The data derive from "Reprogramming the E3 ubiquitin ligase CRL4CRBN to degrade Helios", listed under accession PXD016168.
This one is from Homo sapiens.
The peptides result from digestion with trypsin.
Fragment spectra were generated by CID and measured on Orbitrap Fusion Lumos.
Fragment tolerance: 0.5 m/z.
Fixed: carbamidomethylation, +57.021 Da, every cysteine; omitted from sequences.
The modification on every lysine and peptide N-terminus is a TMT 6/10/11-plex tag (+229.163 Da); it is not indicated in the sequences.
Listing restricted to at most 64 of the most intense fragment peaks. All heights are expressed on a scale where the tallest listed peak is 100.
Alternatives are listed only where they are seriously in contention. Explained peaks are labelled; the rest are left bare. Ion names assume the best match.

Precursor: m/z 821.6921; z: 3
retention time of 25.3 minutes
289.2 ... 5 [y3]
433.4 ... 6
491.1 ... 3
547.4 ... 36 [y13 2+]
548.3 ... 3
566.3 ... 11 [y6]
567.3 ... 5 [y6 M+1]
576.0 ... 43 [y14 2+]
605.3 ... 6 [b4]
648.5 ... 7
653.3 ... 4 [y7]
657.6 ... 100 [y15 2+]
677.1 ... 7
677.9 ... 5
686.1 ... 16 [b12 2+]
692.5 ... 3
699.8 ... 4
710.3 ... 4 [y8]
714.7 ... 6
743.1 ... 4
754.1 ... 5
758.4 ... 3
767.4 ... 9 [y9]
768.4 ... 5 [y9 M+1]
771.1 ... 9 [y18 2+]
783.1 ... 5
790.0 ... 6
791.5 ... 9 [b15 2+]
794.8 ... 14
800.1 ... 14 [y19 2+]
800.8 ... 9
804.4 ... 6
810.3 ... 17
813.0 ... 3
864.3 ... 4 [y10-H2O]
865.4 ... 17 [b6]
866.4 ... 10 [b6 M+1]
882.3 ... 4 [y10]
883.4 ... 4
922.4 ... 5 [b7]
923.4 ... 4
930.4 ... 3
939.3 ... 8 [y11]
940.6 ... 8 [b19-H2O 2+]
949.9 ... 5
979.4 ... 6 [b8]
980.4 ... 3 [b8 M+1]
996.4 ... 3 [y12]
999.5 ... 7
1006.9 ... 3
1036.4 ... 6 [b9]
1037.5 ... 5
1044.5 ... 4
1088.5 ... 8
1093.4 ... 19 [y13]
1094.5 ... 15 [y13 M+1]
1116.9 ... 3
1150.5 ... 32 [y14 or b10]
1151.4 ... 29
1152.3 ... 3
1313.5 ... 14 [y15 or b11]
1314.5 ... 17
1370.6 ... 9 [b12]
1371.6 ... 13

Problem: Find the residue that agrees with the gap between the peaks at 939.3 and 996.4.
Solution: The peaks are 57.1 apart, matching glycine (G) with residue mass 57.0.

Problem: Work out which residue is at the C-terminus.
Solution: Arginine, i.e. R.

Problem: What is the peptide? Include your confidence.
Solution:
  NM[+15.9949]GGPYGGGNYGPGGS[+27.9949]GGSGGYGGR (confidence 90%)

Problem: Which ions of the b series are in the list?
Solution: b4, b6, b7, b8, b9, b12 and b15.

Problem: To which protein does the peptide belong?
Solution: Heterogeneous nuclear ribonucleoproteins A2/B1 (HNRNPA2B1, P22626), residues 326 to 350.

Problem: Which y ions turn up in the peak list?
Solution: y3, y6, y7, y8, y9, y10, y11, y12, y13, y14, y15, y18 and y19.

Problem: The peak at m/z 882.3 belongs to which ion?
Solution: For m/z 882.3, the assignment is y10: the last 10 residues (SGGSGGYGGR), charge 1+.